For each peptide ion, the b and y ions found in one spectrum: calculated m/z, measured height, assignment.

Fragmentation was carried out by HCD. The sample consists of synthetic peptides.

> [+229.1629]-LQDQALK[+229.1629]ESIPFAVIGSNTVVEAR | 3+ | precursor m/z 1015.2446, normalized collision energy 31
1788.949 <10> <y17>, 1659.906 <30> <y16>, 1584.936 <70> <b10>,
1572.874 <20> <y15>, 1471.852 <20> <b9>, 1459.790 <579> <y14>,
1435.307 <20> <b23++>, 1399.789 <50> <b22++>, 1362.738 <40> <y13>,
1351.240 <60> <y23++>, 1335.268 <20> <b21++>, 1287.210 <30> <y22++>,
1285.733 <30> <b20++>, 1236.199 <20> <b19++>, 1229.697 <150> <y21++>,
1215.669 <80> <y12>, 1185.675 <10> <b18++>, 1165.668 <20> <y20++>,
1144.632 <100> <y11>, 1130.149 <30> <y19++>, 1128.654 <20> <b17++>,
1085.138 <40> <b16++>, 1073.607 <30> <y18++>, 1056.627 <140> <b15++>,
1045.564 <170> <y10>, 1000.085 <220> <b14++>, 950.551 <180> <b13++>,
932.480 <200> <y9>, 915.032 <110> <b12++>, 898.520 <30> <b6>,
875.458 <40> <y8>, 841.498 <40> <b11++>, 792.972 <999> <b10++>,
788.426 <20> <y7>, 785.435 <20> <b5>, 736.430 <410> <b9++>,
730.399 <50> <y14++>, 714.398 <20> <b4>, 692.914 <120> <b8++>,
674.383 <10> <y6>, 628.392 <70> <b7++>, 586.340 <140> <b3>,
573.336 <10> <y5>, 474.267 <20> <y4>, 471.313 <30> <b2>,
375.199 <20> <y3>, 343.254 <50> <b1>, 246.156 <100> <y2>,
175.119 <30> <y1>

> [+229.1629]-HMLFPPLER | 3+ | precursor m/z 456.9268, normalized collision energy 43
758.420 <50> <y6>, 611.351 <410> <y5>, 514.298 <430> <y4>,
498.270 <639> <b2>, 417.246 <60> <y3>, 367.229 <999> <b1>,
306.179 <50> <y5++>, 304.162 <40> <y2>, 257.653 <60> <y4++>,
249.638 <30> <b2++>, 184.118 <40> <b1++>, 175.119 <240> <y1>

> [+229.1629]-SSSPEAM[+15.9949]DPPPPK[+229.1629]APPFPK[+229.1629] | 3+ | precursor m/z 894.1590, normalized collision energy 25
1436.903 <20> <y9>, 1339.850 <10> <y8>, 1104.574 <10> <b17++>,
1050.461 <410> <b8>, 935.434 <10> <b7>, 933.987 <100> <b14++>,
898.469 <30> <b13++>, 885.540 <20> <y6>, 816.008 <999> <y11++>,
814.502 <110> <y5>, 788.399 <10> <b6>, 767.482 <60> <y10++>,
718.955 <110> <y9++>, 491.266 <30> <b3>, 473.328 <40> <y2>,
407.755 <20> <y5++>

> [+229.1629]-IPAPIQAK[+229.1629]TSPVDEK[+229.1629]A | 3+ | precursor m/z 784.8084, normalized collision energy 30
1075.583 <29> <y8>, 1005.585 <913> <y15++>, 974.536 <29> <y7>,
921.540 <114> <y13++>, 889.035 <86> <b13++>, 887.504 <86> <y6>,
816.472 <29> <y11++>, 752.443 <57> <y10++>, 733.461 <86> <b10++>,
716.924 <29> <y9++>, 689.945 <57> <b9++>, 639.421 <86> <b8++>,
576.355 <143> <y3>, 511.344 <57> <b3>, 447.313 <57> <y2>,
343.254 <999> <b1>

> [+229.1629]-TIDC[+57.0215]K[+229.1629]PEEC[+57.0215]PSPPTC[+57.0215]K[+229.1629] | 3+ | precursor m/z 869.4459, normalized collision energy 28
1175.575 <70> <y8>, 1138.560 <60> <y15++>, 1082.018 <100> <y14++>,
1024.504 <440> <y13++>, 1015.544 <430> <y7>, 944.489 <70> <y12++>,
936.965 <60> <b12++>, 918.492 <110> <y6>, 888.439 <839> <b11++>,
844.923 <80> <b10++>, 831.460 <849> <y5>, 796.397 <999> <b9++>,
765.860 <80> <y11++>, 734.407 <250> <y4>, 716.381 <539> <b8++>,
651.860 <400> <b7++>, 588.291 <80> <y8++>, 559.329 <579> <b3>,
538.812 <470> <b5++>, 536.306 <50> <y2>, 508.276 <130> <y7++>,
444.302 <60> <b2>, 416.233 <779> <y5++>, 376.276 <90> <y1>,
331.218 <100> <b1>

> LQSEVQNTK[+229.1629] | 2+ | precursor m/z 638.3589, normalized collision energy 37
1034.568 <579> <y7>, 947.536 <150> <y6>, 818.493 <480> <y5>,
719.425 <999> <y4>, 591.366 <909> <y3>, 477.323 <549> <y2>,
376.276 <430> <y1>, 329.182 <90> <b3>, 242.150 <679> <b2>

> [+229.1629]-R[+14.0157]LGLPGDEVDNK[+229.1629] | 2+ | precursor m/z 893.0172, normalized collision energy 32
1409.759 <30> <b11>, 1385.747 <100> <y11>, 1295.716 <539> <b10>,
1180.689 <30> <b9>, 1102.558 <180> <y8>, 1081.620 <60> <b8>,
952.578 <569> <b7>, 833.457 <430> <y5>, 704.414 <90> <y4>,
683.477 <80> <b4>, 648.361 <70> <b10++>, 605.346 <70> <y3>,
490.319 <999> <y2>, 476.793 <30> <b7++>, 400.287 <90> <b1>,
376.276 <140> <y1>

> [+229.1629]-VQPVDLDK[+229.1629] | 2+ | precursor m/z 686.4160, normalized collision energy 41
1043.593 <50> <y7>, 996.556 <110> <b7>, 915.535 <500> <y6>,
881.529 <40> <b6>, 818.482 <90> <y5>, 768.445 <350> <b5>,
719.414 <240> <y4>, 653.418 <70> <b4>, 604.387 <470> <y3>,
554.350 <50> <b3>, 491.303 <220> <y2>, 457.297 <809> <b2>,
376.276 <929> <y1>, 329.239 <999> <b1>